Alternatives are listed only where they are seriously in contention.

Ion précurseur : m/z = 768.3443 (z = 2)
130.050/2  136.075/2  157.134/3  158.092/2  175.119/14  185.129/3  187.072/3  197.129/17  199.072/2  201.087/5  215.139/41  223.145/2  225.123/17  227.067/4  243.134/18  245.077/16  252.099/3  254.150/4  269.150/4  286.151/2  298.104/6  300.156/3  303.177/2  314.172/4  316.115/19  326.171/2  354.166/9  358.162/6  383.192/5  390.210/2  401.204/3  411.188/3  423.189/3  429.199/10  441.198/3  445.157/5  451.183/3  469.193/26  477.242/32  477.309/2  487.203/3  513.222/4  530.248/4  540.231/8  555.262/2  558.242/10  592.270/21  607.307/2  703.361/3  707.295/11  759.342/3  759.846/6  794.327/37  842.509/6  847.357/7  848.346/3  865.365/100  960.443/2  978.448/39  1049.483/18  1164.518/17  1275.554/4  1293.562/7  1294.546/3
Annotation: internal-AI-CO at 157.134, y1-NH3 at 158.092, y1 at 175.119, internal-AI at 185.129, internal-DA at 187.072, a2 at 215.139, b2-H2O at 225.123, internal-ED-H2O at 227.067, b2 at 243.134, internal-ED at 245.077, y2-NH3 at 286.151, internal-EDA-H2O at 298.104, internal-DAI at 300.156, y2 at 303.177, internal-EDA at 316.115, b3-H2O at 354.166, internal-LED at 358.162, y3 at 390.210, internal-LEDA at 429.199, b4-H2O at 469.193, y4 at 477.242, b4 at 487.203, a5 at 530.248, b5-H2O at 540.231, b5 at 558.242, y5 at 592.270, y6 at 707.295, parent-H2O++ at 759.342, parent-H2O++ M+1 at 759.846, y7 at 794.327, y8-H2O at 847.357, y8-NH3 at 848.346, y8 at 865.365, y9-H2O at 960.443, y9 at 978.448, y10 at 1049.483, y11 at 1164.518, y12-H2O at 1275.554, y12 at 1293.562
First choice: ELEDAIASDDSSQR
Match probability: 99%
Elemental formula: C60H98N18O29 | Precursor error: -0.4 ppm | Explained intensity: 85% | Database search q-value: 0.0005 | Taxon: Salpingoeca rosetta | Order not shown by the fragments: E1-L2

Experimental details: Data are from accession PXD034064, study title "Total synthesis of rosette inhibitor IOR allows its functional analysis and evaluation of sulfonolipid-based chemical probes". Proteolytic enzyme: trypsin.